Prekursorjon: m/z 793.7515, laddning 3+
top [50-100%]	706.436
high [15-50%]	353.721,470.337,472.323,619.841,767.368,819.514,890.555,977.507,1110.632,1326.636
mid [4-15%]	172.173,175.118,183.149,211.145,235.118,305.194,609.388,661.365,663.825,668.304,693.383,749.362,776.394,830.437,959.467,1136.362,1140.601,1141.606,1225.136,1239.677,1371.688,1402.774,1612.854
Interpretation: GDGVTHTVPIYEGYALPHAILR
Est. probability: 99%
PTMs: none
Chemical formula: C109H167N29O31
Matched intensity: 75%
Bonds covered: 12 of 21
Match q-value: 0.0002
Peptide ends: one end was not made by the enzyme
Order taken from the database: G1-T7, P9-I10, A19-L21
Peak labels: 175.118 is y(1), 472.323 is y(4), 609.388 is y(5), 305.194 is y(5)++, 706.436 is y(6), 353.721 is y(6)++, 819.514 is y(7), 890.555 is y(8), 1110.632 is y(10), 1239.677 is y(11), 1402.774 is y(12), 1612.854 is y(14), 668.304 is b(7), 767.368 is b(8), 977.507 is b(10), 1326.636 is b(13), 663.825 is b(13)++, 749.362 is b(8)-H2O, 183.149 is int PI-CO, 211.145 is int PI, 235.118 is int PH

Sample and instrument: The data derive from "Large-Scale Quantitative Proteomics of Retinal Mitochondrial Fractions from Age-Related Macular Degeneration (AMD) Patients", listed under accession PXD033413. Sample source (organism): Homo sapiens. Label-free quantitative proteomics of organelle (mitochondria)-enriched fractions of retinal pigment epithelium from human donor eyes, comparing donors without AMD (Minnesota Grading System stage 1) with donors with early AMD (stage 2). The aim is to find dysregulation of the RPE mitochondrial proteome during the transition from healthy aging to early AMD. Sample conditions: material: retinal pigment epithelium, organelle-enriched fraction; clinical group: no AMD (Minnesota Grading System stage 1). Protein digestion was performed with trypsin. Recorded on Orbitrap Fusion Lumos.